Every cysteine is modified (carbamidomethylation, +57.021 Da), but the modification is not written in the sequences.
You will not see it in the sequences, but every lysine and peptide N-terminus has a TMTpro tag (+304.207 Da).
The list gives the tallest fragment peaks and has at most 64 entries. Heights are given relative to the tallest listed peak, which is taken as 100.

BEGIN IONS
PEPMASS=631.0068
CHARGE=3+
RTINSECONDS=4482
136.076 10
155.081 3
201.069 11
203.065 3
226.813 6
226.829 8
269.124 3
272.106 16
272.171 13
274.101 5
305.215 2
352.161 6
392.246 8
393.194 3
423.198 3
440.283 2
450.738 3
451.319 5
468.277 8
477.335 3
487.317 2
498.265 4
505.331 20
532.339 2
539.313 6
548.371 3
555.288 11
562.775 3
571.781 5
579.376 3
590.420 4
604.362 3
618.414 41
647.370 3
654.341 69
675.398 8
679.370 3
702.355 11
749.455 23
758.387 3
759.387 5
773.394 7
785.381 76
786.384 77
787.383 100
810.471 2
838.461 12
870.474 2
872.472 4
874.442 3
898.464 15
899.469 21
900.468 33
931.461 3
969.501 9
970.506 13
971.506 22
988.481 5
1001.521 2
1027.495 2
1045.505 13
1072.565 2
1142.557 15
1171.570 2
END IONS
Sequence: SILMPGGGTAFGPQ(deam)PR, 98%
Formula: C78[13C]7H136N20[15N]2O24S
Theoretical neutral mass: 1889.9994 Da
Precursor mass error: -0.4 ppm
Backbone bonds with an ion: 13 of 15
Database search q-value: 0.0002
Organism: Bdellovibrio bacteriovorus
Neutral mass: 1889.999 Da
Order not shown by the fragments: P13-Q14, P15-R16
Peak assignments:
| m/z | ion |
|---|---|
| 272.171 | y2 |
| 498.265 | y4 |
| 555.288 | y5 |
| 702.355 | y6 |
| 773.394 | y7 |
| 874.442 | y8 |
| 931.461 | y9 |
| 988.481 | y10 |
| 1045.505 | y11 |
| 1142.557 | y12 |
| 571.781 | y12²⁺ |
| 392.246 | b1 |
| 505.331 | b2 |
| 618.414 | b3 |
| 749.455 | b4 |
| 1027.495 | y11-H2O |
| 562.775 | y12-H2O²⁺ |
| 487.317 | b2-H2O |
| 477.335 | a2 |
| 590.420 | a3 |
| 269.124 | PGGG internal |
| 305.215 | whole tag |

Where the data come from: The proteins were cleaved with trypsin. For these measurements the instrument was Orbitrap Fusion Lumos.